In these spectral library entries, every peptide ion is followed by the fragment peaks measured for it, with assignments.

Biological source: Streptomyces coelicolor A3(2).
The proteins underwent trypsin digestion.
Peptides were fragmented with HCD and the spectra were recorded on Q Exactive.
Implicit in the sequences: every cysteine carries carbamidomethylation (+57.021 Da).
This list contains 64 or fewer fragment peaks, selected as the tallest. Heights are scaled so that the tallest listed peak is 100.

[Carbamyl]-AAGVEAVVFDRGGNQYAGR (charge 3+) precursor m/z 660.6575
101.071 11 imm. Q
102.054 11 imm. E
110.071 9
112.086 8 imm. R-NH3
115.050 66 b1
115.086 17
120.080 32 imm. F
129.065 18 int AG
129.101 72 int GV-CO
130.085 8
136.075 18 imm. Y
143.081 24
143.117 9 int AV-CO
147.112 9
155.080 11
157.096 13 int GV
158.091 20 a2
171.111 9 int AV
171.147 8
173.091 10 int EA-CO
175.118 15 y1
183.111 8
183.148 9
186.086 76 b2
196.143 13
197.127 21
200.101 28
200.138 10
201.086 25 int EA
201.122 9 int VE-CO
214.154 13
215.112 8 a3
218.148 17
228.132 13 int AGV
229.117 10 int VE
240.096 9
243.107 100 b3
286.137 11 int GVE
300.154 21 int VEA
314.179 9 a4
333.174 10
342.173 17 b4
357.176 17 int AGVE
426.197 8
471.215 10 b5
489.743 49 y9²⁺
620.789 17 y11²⁺
670.323 40 y12²⁺
715.366 9
719.858 35 y13²⁺
755.375 52 y14²⁺
810.893 10 y15-H2O²⁺
811.378 12 y15-NH3²⁺
816.404 13
816.891 12
819.896 75 y15²⁺
822.379 17 y8
869.431 9 y16²⁺
897.940 34 y17²⁺
933.456 15 y18²⁺
933.960 27 y18²⁺ iso1
961.456 8 y9-NH3
1076.479 10 y10-NH3
1223.543 11 y11-NH3
Match confidence: 85%